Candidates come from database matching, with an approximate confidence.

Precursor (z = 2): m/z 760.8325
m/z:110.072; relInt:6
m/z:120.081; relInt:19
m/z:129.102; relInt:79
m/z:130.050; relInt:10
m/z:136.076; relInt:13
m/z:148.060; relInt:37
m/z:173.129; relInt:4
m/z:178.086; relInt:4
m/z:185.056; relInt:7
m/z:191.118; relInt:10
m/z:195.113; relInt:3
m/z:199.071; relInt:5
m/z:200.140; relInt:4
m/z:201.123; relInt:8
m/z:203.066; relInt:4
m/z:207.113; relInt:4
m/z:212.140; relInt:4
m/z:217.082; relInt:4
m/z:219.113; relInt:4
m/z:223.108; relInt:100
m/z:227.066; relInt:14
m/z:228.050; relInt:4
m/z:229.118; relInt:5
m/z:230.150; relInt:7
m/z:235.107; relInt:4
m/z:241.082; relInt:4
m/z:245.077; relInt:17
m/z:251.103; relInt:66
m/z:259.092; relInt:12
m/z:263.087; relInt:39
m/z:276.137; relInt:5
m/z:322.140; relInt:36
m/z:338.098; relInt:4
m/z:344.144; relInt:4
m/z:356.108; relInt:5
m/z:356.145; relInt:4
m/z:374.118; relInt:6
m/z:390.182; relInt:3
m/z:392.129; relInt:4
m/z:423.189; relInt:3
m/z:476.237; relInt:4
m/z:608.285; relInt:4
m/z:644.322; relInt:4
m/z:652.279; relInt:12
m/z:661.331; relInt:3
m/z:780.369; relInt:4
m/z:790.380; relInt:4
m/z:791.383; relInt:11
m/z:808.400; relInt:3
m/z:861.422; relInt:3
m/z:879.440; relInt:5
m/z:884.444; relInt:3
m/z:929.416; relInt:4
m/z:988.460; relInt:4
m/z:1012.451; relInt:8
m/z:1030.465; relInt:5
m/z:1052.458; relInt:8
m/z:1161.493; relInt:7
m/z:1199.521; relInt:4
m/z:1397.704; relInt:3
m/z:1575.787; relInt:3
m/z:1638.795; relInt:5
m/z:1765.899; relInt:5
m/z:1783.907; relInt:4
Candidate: SYAFNM[+15.9949]KATVEDE, probability 99%
Formula: C65H97N15O25S | Calculated mass: 1519.6501 Da | Intensity explained: 64% | Bonds covered: 9 of 12 | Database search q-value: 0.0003 | From protein: Heat shock cognate 71 kDa protein (HSPA8, P11142) | Residues: 544-556 | Order not fixed by the main ion series: S1-Y2, N5-M6, K7-A8
Fragment assignments: a2 = 223.108; b2 = 251.103; y2 = 263.087; y1 = 148.060; b3 = 322.140; imm F = 120.081; y2-H2O = 245.077; imm Y = 136.076; y7 = 791.383; y1-H2O = 130.050; int AF-CO = 191.118; b9-H2O = 1012.451; y9 = 1052.458; int TV = 201.123; y3-H2O = 374.118; int VE = 229.118; b9 = 1030.465; int M[+15.9949]K = 276.137; y9-CH4SO = 988.460; int AF = 219.113; int TV-CO = 173.129; y3 = 392.129; int VED = 344.144; int YA-CO = 207.113; int KA = 200.140; int YA = 235.107; y10 = 1199.521; b8 = 929.416; int NM[+15.9949]K = 390.182

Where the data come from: Sample: Homo sapiens. The peptides come from proteins digested with Glu-C. Spectra were acquired on Q Exactive. The software merged each recognised isotope cluster into one peak at charge 1.